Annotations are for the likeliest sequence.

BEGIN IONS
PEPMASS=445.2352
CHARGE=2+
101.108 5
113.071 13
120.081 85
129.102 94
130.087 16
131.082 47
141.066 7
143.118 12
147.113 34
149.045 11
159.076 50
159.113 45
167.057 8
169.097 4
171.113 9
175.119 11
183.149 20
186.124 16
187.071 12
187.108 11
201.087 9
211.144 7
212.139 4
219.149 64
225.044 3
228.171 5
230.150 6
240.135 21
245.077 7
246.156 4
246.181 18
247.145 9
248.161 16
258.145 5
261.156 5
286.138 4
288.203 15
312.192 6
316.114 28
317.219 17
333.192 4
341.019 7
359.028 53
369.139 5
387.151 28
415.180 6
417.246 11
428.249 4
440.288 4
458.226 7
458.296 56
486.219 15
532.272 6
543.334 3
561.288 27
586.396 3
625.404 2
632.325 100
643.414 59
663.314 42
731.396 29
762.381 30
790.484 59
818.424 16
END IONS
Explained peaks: y6 at 632.325 | y1-H2O at 129.102 | b2 at 159.076 | a2 at 131.082 | y1 at 147.113 | y7 at 731.396 | internal ADEA at 387.151 | internal ADE at 316.114 | y5 at 561.288 | b3-H2O at 240.135 | y2 at 246.181 | y3 at 317.219 | y8 at 818.424 | y1-NH3 at 130.087 | b2-H2O at 141.066 | internal VADE at 415.180 | a3 at 230.150 | b3 at 258.145 | y2-H2O at 228.171 | imm(K) at 101.108 | internal VAD at 286.138 | y4-H2O at 428.249
Suggested sequence: ASVADEAVK (99%)
Elemental formula: C37H64N10O15; Calculated mass: 888.4553 Da; Matched intensity: 42%; Bond coverage: 7 of 8; Species: Bacillus subtilis; Order not fixed by the main ion series: D5-E6

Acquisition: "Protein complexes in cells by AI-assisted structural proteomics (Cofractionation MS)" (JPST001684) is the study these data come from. organism=Bacillus subtilis subsp. subtilis str. 168. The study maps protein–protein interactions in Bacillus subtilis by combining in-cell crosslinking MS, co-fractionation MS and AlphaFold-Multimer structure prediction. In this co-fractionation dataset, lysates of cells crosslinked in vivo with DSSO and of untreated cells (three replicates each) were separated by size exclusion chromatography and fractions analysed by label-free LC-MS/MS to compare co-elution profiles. The sample: strain: 168. Proteins were proteolysed with trypsin. Analysis was carried out on Q Exactive.